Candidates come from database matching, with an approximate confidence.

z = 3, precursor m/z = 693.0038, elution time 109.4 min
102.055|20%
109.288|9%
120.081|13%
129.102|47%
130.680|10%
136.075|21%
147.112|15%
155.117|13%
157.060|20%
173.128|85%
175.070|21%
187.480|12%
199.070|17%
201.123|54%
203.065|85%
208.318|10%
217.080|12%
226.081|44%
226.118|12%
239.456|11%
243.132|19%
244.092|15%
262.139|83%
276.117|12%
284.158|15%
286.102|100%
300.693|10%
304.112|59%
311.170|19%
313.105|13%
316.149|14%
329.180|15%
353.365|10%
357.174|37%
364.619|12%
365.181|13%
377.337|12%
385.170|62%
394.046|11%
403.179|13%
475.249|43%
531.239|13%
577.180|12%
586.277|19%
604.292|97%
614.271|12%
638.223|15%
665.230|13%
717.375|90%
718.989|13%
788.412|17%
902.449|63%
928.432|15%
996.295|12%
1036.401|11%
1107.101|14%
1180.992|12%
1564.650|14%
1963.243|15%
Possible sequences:
1) SDTVQSLSDLENAIENVDK	99%
Mods: none
Explained intensity: 76%
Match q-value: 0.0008
What each peak is: E immonium (102.055) | y1-H2O+ (129.102) | y1+ (147.112) | int. TV-CO (173.128) | a2+ (175.070) | int. DT-H2O (199.070) | int. TV (201.123) | b2+ (203.065) | int. DT (217.080) | int. EN-H2O (226.081) | int. LE (243.132) | int. EN (244.092) | y2+ (262.139) | a3+ (276.117) | b3-H2O+ (286.102) | b3+ (304.112) | int. TVQ-H2O (311.170) | int. DTV (316.149) | int. TVQ (329.180) | int. LEN (357.174) | b4-H2O+ (385.170) | b4+ (403.179) | y4+ (475.249) | b5+ (531.239) | y5-H2O+ (586.277) | y5+ (604.292) | y6+ (717.375) | y7+ (788.412) | y8+ (902.449)

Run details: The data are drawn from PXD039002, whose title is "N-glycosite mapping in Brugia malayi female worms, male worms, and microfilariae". The sample is from Brugia malayi. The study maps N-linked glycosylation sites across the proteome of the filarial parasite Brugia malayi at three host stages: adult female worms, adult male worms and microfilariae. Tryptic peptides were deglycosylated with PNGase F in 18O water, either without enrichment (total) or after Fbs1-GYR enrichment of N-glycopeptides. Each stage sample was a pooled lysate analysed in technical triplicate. The proteins were cleaved with trypsin. Acquired on Q Exactive with HCD.